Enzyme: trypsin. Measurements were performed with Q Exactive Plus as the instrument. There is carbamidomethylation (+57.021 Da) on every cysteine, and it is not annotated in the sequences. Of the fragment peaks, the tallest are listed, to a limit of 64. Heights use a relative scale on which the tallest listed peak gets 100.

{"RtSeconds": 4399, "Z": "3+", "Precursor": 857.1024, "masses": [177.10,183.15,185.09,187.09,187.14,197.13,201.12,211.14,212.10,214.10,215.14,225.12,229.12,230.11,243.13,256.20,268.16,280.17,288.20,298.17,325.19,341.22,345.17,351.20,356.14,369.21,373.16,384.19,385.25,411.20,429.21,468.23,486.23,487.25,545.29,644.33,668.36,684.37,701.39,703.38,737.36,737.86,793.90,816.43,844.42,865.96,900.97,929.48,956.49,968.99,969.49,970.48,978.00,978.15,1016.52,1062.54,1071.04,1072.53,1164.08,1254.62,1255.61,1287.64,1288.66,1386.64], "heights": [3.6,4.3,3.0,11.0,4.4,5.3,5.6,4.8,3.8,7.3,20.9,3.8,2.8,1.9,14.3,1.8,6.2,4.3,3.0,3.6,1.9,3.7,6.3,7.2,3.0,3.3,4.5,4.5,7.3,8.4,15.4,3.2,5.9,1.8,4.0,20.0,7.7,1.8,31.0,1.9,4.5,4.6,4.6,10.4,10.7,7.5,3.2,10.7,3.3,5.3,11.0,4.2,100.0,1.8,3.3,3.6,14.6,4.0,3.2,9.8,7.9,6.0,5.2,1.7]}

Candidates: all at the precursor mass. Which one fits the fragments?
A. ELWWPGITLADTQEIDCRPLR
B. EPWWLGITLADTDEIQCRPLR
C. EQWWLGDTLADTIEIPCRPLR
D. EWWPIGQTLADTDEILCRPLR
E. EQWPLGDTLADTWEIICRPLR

ELWWPGITLADTQEIDCRPLR, option A.

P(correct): 99%
Peak annotations: {"internal PL-CO": 183.15, "internal ID-CO": 201.12, "internal PL": 211.14, "internal TQ-H2O": 212.10, "a2+": 215.14, "b2-H2O+": 225.12, "internal ID": 229.12, "internal TQ": 230.11, "b2+": 243.13, "internal PGI": 268.16, "y2+": 288.20, "internal WW-CO": 345.17, "y5++": 351.20, "internal PGIT": 369.21, "internal WW": 373.16, "y3+": 385.25, "b3-H2O+": 411.20, "b3+": 429.21, "y10++": 644.33, "y5-NH3+": 684.37, "y5+": 701.39, "y12++": 737.36, "y12++ isotope": 737.86, "y13++": 793.90, "y14++": 844.42, "y15++": 900.97, "y16++": 929.48, "y17-H2O++": 968.99, "y17-NH3++": 969.49, "y17++": 978.00, "y18-NH3++": 1062.54, "y18++": 1071.04, "y19++": 1164.08, "y10+": 1287.64}